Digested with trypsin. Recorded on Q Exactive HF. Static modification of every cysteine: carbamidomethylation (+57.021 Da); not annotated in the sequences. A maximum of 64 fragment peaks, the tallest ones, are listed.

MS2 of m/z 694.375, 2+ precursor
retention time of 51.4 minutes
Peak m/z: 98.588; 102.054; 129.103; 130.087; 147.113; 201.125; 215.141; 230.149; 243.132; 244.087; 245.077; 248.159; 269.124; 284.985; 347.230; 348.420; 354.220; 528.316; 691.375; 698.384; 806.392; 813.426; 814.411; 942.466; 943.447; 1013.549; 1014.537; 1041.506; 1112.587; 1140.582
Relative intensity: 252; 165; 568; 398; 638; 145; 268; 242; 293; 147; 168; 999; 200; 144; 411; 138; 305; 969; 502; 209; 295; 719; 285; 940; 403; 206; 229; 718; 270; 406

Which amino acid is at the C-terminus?
Lysine, K.

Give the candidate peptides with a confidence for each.
EREALVDEVVTK
Estimated confidence: almost certain

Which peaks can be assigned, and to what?
m/z 102.054: a1
m/z 129.103: y1-H2O
m/z 130.087: y1-NH3
m/z 147.113: y1
m/z 201.125: internal VT
m/z 230.149: y2-H2O
m/z 245.077: internal DE
m/z 248.159: y2
m/z 269.124: b2-NH3
m/z 347.230: y3
m/z 698.384: b6
m/z 813.426: b7
m/z 942.466: b8
m/z 1041.506: b9
m/z 1140.582: b10